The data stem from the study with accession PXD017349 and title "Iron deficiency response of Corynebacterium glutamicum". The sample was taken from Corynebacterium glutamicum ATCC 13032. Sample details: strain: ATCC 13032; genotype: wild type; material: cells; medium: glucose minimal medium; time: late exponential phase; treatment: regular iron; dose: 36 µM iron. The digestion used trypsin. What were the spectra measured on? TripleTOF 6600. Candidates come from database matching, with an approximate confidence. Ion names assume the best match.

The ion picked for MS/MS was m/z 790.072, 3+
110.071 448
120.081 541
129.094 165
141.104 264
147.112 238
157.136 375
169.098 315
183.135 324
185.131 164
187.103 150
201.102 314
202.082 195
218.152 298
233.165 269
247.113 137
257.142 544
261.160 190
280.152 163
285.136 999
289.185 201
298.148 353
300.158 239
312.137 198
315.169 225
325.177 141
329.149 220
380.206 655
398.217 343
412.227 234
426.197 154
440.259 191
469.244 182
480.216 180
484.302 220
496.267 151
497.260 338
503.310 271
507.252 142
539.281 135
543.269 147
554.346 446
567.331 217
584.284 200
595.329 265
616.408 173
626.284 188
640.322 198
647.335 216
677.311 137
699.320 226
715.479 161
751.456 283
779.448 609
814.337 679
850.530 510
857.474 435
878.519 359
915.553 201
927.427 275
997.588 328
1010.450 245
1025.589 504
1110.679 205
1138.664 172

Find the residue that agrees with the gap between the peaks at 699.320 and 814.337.
Observed difference: 115.017. Matching residue: aspartate (D). Residue mass: 115.027.

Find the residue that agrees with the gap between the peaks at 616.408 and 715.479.
The interval measures 99.071 and matches valine (V), residue mass 99.068.

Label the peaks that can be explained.
ion	m/z
y(1)	147.112
y(2)	218.152
y(3)	289.185
y(5)	503.310
y(6)	616.408
y(7)	715.479
y(9)	915.553
b(2)	285.136
b(3)	398.217
b(5)	584.284
b(6)	699.320
b(7)	814.337
b(8)	927.427
y(10)-H2O	1025.589
b(3)-H2O	380.206
b(9)-H2O	1010.450
a(2)	257.142
internal LAD	300.158
internal AEQ	329.149
internal PAEQ	426.197
Imm-H	110.071
Imm-F	120.081

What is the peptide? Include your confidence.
{"HFLADDDLTPAEQAEVLTLAAK": "high, 99%"}